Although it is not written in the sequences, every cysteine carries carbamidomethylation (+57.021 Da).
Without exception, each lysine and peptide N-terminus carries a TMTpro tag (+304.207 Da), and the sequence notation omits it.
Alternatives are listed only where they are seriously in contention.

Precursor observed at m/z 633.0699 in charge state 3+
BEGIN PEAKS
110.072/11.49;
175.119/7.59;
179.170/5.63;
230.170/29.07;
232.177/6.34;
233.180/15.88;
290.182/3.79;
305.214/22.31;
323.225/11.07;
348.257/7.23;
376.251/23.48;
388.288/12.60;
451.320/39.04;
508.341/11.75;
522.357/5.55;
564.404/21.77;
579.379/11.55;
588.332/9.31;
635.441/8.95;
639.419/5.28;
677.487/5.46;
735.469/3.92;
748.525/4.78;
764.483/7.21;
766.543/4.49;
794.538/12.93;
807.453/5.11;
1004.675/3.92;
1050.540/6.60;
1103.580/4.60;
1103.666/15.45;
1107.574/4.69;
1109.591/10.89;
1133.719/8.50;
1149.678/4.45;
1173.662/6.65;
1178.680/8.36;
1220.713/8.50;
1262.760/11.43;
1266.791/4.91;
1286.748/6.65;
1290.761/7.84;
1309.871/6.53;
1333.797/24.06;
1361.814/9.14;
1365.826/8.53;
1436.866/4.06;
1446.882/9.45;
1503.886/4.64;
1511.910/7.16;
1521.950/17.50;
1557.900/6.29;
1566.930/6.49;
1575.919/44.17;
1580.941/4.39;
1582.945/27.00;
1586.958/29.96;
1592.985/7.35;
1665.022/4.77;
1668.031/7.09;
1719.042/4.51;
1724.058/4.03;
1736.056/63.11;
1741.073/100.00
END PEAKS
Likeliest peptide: APDKEAILK (99%)
Modifications: only the fixed ones
Elemental formula: C68[13C]21H152N14[15N]6O23
Calculated monoisotopic mass: 1896.1866 Da
Matched intensity: 25%
Protein match: Ubiquitin-associated domain-containing protein 1 (UBAC1, A0A9F2WKF2)
Position in protein: 118-126
Observed mass: 1896.188 Da
Explained peaks: 305.214 (whole tag) | 348.257 (a1) | 376.251 (b1) | 451.320 (y1) | 564.404 (y2) | 588.332 (b3) | 677.487 (y3) | 748.525 (y4) | 1149.678 (b5) | 1220.713 (b6) | 1309.871 (y6) | 1333.797 (b7) | 1446.882 (b8) | 1521.950 (y8)

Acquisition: Origin (species): Python bivittatus. Sample conditions: material: heart ventricle tissue; mixed: pooled feeding timepoints (TMT multiplex). Proteolysis was carried out with trypsin. The spectra were recorded on Q Exactive HF-X. Fragment m/z values are singly charged equivalents where a charge could be assigned, and as recorded otherwise.